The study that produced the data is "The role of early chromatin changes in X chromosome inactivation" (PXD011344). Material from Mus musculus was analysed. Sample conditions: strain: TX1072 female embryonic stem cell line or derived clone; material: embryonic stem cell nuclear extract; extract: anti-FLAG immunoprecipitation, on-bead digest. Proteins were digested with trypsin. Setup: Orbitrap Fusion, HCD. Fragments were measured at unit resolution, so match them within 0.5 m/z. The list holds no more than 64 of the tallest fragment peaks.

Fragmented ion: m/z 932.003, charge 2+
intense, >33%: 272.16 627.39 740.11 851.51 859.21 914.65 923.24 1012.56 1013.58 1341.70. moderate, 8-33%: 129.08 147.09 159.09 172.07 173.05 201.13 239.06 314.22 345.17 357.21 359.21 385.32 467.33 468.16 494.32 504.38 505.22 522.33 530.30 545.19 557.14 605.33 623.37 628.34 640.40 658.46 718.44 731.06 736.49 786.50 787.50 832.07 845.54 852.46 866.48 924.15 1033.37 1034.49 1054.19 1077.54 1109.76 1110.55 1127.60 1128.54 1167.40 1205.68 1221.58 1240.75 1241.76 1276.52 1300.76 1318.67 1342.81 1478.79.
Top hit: TVAIHTLDPEKLGQGGVQ (very strong, 99%)
Chemical formula: C81H135N23O27 | Calculated monoisotopic mass: 1861.9898 Da | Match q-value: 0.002 | Residues whose order the peaks leave open: T1-V2, P9-E10, G13-V17
Peak assignments:
m/z 147.09: y1
m/z 545.19: y6
m/z 658.46: y7
m/z 786.50: y8
m/z 1012.56: y10
m/z 1127.60: y11
m/z 1240.75: y12
m/z 1341.70: y13
m/z 1478.79: y14
m/z 740.11: y14++
m/z 832.07: y16++
m/z 201.13: b2
m/z 272.16: b3
m/z 385.32: b4
m/z 522.33: b5
m/z 623.37: b6
m/z 736.49: b7
m/z 851.51: b8
m/z 1077.54: b10
m/z 1205.68: b11
m/z 1318.67: b12
m/z 859.21: b17++
m/z 129.08: y1-H2O
m/z 640.40: y7-H2O
m/z 1110.55: y11-NH3
m/z 504.38: b5-H2O
m/z 605.33: b6-H2O
m/z 718.44: b7-H2O
m/z 1300.76: b12-H2O
m/z 173.05: a2
m/z 357.21: a4
m/z 494.32: a5
m/z 923.24: precursor-H2O++
m/z 787.50: y8 13C
m/z 852.46: b8 13C
m/z 1013.58: y10 13C
m/z 1128.54: y11 13C
m/z 1241.76: y12 13C
m/z 1342.81: y13 13C